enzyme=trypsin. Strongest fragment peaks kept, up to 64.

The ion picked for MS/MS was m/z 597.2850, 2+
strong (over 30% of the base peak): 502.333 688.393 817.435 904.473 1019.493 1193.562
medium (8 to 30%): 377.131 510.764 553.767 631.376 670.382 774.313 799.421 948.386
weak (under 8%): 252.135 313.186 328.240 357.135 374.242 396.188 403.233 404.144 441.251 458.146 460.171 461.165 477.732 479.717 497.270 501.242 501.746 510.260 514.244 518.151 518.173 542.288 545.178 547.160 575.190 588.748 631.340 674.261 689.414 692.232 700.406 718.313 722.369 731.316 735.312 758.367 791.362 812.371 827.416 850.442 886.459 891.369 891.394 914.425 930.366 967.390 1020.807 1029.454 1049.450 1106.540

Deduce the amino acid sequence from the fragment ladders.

Precursor at m/z 597.2850 and 2+, hence neutral mass 1192.555 Da.

y series, C-terminal residue first, counted from water plus a proton (19.018):
y(n) 374.242: +355.224 = a gap, not read here
y(n) 502.333: +128.091 = K
y(n) 631.376: +129.043 = E
y(n) 688.393: +57.017 = G
y(n) 817.435: +129.042 = E
y(n) 904.473: +87.038 = S
y(n) 1019.493: +115.020 = D
y(n) 1106.540: +87.047 = S
From the last y ion up to MH+: 87.02 = S

b series, N-terminal end first, starting from the mass of a proton (1.007):
b(n) 377.131: +376.124 = a gap, not read here
b(n) 692.232: +315.101 = a gap, not read here
b(n) 891.369: +199.137 = maybe A + K; order not shown
b(n) 948.386: +57.017 = G
Between the last b ion and the whole peptide (MH+ - H2O): 227.17 = maybe K + V; order not shown

Across the two ladders, b 891.369 to the complement of y 374.242: 71.04 = A

These singly charged ions give only part of the sequence: SSDSEGEKAG<gap 227.17>.

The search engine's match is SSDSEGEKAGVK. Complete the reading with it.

Gap 227.17 -> VK (227.163)
Calculated mass 1192.557 Da; observed 1192.555 Da.

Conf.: 0.99
Annotated peaks: 374.24: y4+; 502.33: y5+; 631.38: y6+; 688.39: y7+; 817.44: y8+; 904.47: y9+; 1019.49: y10+; 510.26: y10++; 1106.54: y11+; 553.77: y11++; 377.13: b4+; 692.23: b7+; 891.37: b9+; 948.39: b10+; 670.38: y7-H2O+; 799.42: y8-H2O+; 886.46: y9-H2O+; 501.24: y10-H2O++; 501.75: y10-NH3++; 545.18: b6-H2O+; 930.37: b10-H2O+; 1029.45: b11-H2O+; 1193.56: parent+